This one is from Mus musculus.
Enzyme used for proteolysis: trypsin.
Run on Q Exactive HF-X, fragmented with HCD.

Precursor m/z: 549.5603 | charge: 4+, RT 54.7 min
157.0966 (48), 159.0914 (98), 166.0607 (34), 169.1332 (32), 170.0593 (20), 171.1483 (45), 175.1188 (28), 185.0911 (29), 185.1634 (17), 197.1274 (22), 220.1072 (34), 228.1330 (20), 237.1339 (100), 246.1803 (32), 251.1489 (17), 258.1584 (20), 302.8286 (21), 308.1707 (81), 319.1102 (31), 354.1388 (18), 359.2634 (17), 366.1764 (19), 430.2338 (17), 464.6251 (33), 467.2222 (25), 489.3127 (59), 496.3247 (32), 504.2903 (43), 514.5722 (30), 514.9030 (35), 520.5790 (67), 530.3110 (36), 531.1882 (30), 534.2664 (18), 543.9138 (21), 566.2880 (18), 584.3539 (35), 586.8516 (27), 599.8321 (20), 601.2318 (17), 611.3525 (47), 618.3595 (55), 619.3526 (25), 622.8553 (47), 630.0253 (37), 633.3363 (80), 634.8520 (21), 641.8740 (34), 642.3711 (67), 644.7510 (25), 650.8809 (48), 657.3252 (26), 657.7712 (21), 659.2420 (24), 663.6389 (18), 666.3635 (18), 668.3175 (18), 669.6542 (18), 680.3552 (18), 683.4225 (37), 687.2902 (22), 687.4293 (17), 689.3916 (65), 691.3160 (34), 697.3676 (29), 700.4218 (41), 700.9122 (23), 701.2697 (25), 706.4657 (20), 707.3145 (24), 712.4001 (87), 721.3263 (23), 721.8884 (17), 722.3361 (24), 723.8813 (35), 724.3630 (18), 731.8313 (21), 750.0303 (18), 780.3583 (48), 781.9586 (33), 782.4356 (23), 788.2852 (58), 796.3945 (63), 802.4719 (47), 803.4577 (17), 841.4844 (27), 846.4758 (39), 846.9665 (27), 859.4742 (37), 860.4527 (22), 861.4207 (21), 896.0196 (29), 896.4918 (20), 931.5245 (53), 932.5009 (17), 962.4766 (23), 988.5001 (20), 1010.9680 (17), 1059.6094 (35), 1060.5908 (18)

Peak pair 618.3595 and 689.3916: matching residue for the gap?
The match is alanine (A): gap 71.0321, residue mass 71.0371.

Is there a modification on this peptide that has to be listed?
No, none to report.

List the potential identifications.
1) VHAPVEYVQIKEIAESVRK | 99%

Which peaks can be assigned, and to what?
y4 489.3127
y5 +E 618.3595
y6 +A 689.3916
y7 +I 802.4719
y8 +E 931.5245
y9 +K 1059.6094
y9(2+) 530.3110
y10(2+) +I 586.8516
y11(2+) +Q 650.8809
y12(2+) +V 700.4218
y13(2+) +Y 781.9586
y14(2+) +E 846.4758
y15(2+) +V 896.0196
y16(3+) +P 630.0253
b2 +VH 237.1339
b3 +A 308.1707
b5 +PV 504.2903
b6 +E 633.3363
b7 +Y 796.3945
b12(2+) 697.3676
y11-H2O(2+) 641.8740
y11-NH3(2+) 642.3711